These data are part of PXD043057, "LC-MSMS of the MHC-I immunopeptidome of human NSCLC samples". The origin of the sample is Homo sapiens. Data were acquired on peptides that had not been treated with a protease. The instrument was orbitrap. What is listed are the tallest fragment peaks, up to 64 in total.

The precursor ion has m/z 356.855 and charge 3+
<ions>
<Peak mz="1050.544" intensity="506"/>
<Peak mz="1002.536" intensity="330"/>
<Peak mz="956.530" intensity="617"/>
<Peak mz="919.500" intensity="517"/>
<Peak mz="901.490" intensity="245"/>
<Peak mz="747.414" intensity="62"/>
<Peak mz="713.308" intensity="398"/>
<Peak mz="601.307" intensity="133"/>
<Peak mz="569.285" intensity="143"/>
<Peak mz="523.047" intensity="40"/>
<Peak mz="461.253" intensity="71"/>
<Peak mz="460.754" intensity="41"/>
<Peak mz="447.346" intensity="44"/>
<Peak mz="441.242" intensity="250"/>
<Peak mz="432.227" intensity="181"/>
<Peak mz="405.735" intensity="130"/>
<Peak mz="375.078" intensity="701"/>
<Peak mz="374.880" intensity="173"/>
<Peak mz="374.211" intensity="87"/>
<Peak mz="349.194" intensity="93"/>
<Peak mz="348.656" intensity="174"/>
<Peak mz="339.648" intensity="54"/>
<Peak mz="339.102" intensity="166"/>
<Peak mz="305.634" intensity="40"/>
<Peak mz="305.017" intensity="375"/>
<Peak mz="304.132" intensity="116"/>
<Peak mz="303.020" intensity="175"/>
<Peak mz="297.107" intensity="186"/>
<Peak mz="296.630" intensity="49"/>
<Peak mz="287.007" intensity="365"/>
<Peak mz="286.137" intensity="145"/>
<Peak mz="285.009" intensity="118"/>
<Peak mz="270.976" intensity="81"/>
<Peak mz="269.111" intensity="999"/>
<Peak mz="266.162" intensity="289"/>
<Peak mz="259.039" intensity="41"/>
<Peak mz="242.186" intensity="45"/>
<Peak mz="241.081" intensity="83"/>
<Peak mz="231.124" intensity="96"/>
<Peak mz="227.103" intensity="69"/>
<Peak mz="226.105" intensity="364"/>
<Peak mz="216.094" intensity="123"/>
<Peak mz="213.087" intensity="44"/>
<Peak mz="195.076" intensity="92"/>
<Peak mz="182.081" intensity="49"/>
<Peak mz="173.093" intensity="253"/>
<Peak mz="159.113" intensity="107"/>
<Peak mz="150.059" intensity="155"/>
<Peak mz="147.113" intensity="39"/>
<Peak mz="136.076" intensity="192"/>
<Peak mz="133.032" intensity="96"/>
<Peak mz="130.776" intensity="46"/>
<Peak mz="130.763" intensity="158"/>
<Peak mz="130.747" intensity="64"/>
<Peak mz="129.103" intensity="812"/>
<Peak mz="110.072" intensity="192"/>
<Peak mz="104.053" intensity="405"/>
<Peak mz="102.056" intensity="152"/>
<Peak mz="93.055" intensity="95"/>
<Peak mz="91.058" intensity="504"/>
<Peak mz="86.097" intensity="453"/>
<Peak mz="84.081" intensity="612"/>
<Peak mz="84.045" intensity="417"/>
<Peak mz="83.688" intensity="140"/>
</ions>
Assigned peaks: y(1) 150.059; y(3) 304.132; y(4) 432.227; y(5) 569.285; y(6)²⁺ 349.194; y(7)²⁺ 405.735; b(8) 919.500; y(8)-H2O²⁺ 461.253; b(2)-H2O 241.081; b(6)-H2O 747.414; b(6)-H2O²⁺ 374.211; b(8)-H2O 901.490; a(1) 102.056; imm(E-H2O) 84.045; imm(K-NH3) 84.081; imm(L/I) 86.097; imm(M) 104.053; imm(H) 110.072
Call: EELKHKPGM (confidence 99%)
PTMs: none | Formula: C46H77N13O14S | Theoretical neutral mass: 1067.5434 Da | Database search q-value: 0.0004 | Organism: Homo sapiens | Residues the ladder does not order: P7-G8